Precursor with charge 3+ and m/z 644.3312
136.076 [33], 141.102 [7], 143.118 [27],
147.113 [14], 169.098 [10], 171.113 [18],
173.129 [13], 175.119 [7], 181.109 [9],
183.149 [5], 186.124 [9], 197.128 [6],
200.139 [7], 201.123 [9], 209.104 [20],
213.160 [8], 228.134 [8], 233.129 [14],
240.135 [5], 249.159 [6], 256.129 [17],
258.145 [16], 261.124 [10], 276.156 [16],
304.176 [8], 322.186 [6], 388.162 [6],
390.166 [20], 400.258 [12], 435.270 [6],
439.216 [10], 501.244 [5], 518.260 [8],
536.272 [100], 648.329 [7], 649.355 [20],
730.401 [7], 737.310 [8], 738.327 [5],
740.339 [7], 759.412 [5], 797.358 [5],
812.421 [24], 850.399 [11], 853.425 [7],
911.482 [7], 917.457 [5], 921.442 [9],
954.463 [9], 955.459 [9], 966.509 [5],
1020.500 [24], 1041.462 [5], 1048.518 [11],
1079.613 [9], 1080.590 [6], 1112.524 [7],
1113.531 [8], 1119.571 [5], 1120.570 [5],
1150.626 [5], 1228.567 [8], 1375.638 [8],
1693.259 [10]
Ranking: {"VALSK[Carbamidomethyl]FDSDVYLPYEK": 0.60, "[Carbamidomethyl]-VALSKFDSDVYLPYEK": 0.10}
Localization is not certain.
Measured neutral mass: 1929.972 Da
Interpreted peaks, assuming the first:
136.076 → immonium Y
143.118 → a2
147.113 → y1
171.113 → b2
173.129 → LS-28 internal
201.123 → LS internal
233.129 → PY-28 internal
258.145 → y2-18
261.124 → PY internal
276.156 → y2
390.166 → PYE internal
439.216 → y3
518.260 → y4-18
536.272 → y4
649.355 → y5
812.421 → y6
911.482 → y7
1020.500 → b9
1113.531 → y9
1119.571 → b10
1120.570 → b10 M+1
1228.567 → y10
1375.638 → y11

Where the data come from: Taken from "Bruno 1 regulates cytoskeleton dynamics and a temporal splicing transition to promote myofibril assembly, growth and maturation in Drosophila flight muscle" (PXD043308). Sampled organism(s): Drosophila melanogaster. Recorded for this sample: material: flight muscle. The proteins were cleaved with trypsin. Peptides were fragmented with HCD and the spectra were recorded on Q Exactive HF.